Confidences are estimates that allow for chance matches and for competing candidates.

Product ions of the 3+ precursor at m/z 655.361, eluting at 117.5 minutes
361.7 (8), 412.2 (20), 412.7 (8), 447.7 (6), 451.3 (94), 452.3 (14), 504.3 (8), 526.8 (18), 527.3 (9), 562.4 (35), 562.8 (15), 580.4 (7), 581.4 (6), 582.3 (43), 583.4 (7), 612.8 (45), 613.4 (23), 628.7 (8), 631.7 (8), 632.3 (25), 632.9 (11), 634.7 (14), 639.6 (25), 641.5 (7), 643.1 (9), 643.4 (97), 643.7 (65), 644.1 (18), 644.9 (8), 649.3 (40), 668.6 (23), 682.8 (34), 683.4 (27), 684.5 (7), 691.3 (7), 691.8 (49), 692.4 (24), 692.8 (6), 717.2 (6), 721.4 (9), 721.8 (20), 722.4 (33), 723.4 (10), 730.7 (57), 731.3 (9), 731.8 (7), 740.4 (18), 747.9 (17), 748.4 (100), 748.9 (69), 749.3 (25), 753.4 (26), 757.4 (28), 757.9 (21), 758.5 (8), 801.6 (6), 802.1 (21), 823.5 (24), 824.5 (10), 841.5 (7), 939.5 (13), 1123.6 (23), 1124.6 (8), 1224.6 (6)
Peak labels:
| m/z | ion |
|---|---|
| 451.3 | y1 +K[TMTpro] |
| 582.3 | y2 +M |
| 683.4 | y3 +T |
| 740.4 | y4 +G |
| 841.5 | y5 +T |
| 939.5 | b4 |
| 526.8 | b5²⁺ +L |
| 1123.6 | b6 +A |
| 562.4 | b6²⁺ |
| 1224.6 | b7 +T |
| 612.8 | b7²⁺ |
| 641.5 | b8²⁺ +G |
| 691.8 | b9²⁺ +T |
| 757.4 | b10²⁺ +M |
| 447.7 | y6-H2O²⁺ |
| 504.3 | y7-H2O²⁺ |
| 632.3 | b8-H2O²⁺ |
| 682.8 | b9-H2O²⁺ |
| 748.4 | b10-H2O²⁺ |
| 649.3 | parent-H2O³⁺ |
| 452.3 | y1 13C |
| 583.4 | y2 13C |
| 684.5 | y3 13C |
| 1124.6 | b6 13C |
Assignment: [TMTpro]-WFWDLATGTMK[TMTpro] [confident]
Calculated mass: 1963.0523 Da; Intensity explained: 45%; Bonds covered: 7 of 10; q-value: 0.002; Precursor neutral mass: 1963.061 Da; Stretches of unproven order: W1-D4

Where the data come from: Organism of origin: Macaca mulatta. Digestion of the proteins employed trypsin. The instrument in this experiment was Orbitrap Fusion. Expect fragment mass errors of up to 0.5 m/z.